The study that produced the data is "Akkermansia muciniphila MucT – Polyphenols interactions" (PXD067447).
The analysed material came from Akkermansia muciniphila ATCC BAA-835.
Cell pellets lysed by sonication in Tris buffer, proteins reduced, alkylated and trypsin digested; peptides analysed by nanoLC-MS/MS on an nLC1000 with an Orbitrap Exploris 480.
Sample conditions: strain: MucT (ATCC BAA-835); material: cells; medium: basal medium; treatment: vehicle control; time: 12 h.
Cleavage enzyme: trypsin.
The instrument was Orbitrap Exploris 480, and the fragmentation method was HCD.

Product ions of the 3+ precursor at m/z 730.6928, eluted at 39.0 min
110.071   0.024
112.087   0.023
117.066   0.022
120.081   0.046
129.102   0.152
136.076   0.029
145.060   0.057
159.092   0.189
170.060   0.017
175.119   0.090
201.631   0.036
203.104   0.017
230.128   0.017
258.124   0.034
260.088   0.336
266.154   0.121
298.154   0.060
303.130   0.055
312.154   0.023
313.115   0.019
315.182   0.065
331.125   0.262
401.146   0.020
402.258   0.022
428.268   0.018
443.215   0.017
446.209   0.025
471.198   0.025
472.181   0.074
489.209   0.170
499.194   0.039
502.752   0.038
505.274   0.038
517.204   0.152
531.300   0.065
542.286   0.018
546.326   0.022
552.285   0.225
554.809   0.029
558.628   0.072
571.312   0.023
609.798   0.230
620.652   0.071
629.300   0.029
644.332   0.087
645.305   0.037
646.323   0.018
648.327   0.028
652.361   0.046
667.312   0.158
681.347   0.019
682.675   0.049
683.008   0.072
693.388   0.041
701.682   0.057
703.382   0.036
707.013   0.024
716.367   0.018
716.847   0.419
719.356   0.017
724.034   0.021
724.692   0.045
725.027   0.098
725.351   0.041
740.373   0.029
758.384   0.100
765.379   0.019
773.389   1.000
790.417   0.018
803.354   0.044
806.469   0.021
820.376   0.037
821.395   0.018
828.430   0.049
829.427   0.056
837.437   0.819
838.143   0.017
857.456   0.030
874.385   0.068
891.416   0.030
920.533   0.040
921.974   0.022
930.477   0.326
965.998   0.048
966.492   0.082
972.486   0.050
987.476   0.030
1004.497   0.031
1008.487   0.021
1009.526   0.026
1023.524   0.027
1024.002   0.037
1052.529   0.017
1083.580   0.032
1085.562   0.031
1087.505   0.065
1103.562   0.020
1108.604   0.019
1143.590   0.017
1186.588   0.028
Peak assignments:
y1 +R: 175.119
y3 +AR: 402.258
y3^2: 201.631
y4 +E: 531.300
y4^2: 266.154
y5 +D: 646.323
y6 +C[Propionamide]: 820.376
y7 +A: 891.416
y7^2: 446.209
y8 +L: 1004.497
y8^2: 502.752
y9 +V: 1103.562
y9^2: 552.285
y10^2 +D: 609.798
y11^2 +D: 667.312
y12^2 +V: 716.847
y13^2 +L: 773.389
y14^2 +K: 837.437
y15^2 +W: 930.477
y16^2 +A: 965.998
y16^3: 644.332
y17^3 +D: 682.675
y18^3 +G: 701.682
b2 +SG: 145.060
b3 +D: 260.088
b4 +A: 331.125
b5 +W: 517.204
b6 +K: 645.305
b7 +L: 758.384
b8 +V: 857.456
b9 +D: 972.486
b10 +D: 1087.505
b11 +V: 1186.588
b18^2: 1008.487
y5-NH3: 629.300
y6-NH3: 803.354
y7-NH3: 874.385
y8-NH3: 987.476
y9-H2O: 1085.562
y14-H2O^2: 828.430
b4-H2O: 313.115
b5-H2O: 499.194
b7-H2O: 740.373
a2: 117.066
a4: 303.130
a5: 489.209
precursor-H2O^3: 724.692
internal-AW-CO: 230.128
internal-AW: 258.124
internal-WK: 315.182
internal-WKL: 428.268
internal-LVDD: 443.215
immonium R-NH3: 112.087
immonium W: 159.092
y17^3 13C: 683.008
precursor-H2O^3 13C: 725.027
y16^2 13C: 966.492
Best hit: SGDAWKLVDDVLAC[Propionamide]DEARR (0.90)
Modifications: propionamide on C14; Elemental formula: C92H148N28O32S; Monoisotopic mass: 2189.0535 Da; Mass error: +1.4 ppm; Share of listed intensity explained: 82%; From protein: Serine--tRNA ligase (serS, B2UPP6); Taxon: Akkermansia muciniphila